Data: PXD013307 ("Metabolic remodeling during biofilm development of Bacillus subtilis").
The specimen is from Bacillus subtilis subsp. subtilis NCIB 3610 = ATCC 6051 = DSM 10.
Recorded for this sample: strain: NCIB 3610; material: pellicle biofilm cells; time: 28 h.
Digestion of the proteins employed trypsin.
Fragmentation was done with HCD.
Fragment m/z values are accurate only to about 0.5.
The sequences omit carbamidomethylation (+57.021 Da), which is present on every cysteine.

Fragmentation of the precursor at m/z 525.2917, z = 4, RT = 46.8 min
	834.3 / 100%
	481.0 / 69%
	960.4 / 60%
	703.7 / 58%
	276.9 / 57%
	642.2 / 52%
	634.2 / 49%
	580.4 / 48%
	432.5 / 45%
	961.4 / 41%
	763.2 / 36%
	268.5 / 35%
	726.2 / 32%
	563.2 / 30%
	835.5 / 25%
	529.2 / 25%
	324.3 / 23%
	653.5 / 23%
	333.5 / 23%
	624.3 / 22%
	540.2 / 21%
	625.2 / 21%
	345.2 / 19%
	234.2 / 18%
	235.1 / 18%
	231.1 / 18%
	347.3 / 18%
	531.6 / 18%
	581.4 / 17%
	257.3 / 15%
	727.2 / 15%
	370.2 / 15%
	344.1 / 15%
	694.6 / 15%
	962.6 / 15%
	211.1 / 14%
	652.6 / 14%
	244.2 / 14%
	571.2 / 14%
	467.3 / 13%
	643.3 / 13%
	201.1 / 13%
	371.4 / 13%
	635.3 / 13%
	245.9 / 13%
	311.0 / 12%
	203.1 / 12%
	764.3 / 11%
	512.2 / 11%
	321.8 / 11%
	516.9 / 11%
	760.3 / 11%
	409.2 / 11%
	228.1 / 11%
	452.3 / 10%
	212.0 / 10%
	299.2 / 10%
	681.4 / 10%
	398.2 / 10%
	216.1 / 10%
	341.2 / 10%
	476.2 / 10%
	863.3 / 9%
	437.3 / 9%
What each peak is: 481.0 = y7 2+ | 960.4 = y7 | 703.7 = y11 2+ | 642.2 = b16 3+ | 580.4 = b5 | 961.4 = y7 isotope | 726.2 = y5 | 624.3 = y9 2+ | 540.2 = y4 | 234.2 = b4 2+ | 347.3 = b6 2+ | 531.6 = y8 2+ | 581.4 = b5 isotope | 257.3 = b2 | 727.2 = y5 isotope | 467.3 = b4 | 409.2 = y3 | 863.3 = y6
Possible sequences:
1. KKPIIITGWTPHWMFSR [99%]
PTMs: none
Formula: C101H152N26O21S
Mass error: +1.5 ppm
Share of listed intensity explained: 37%
Bond coverage: 12 of 16
Source protein: Glycine betaine-binding protein OpuAC (opuAC, P46922)
Precursor neutral mass: 2097.138 Da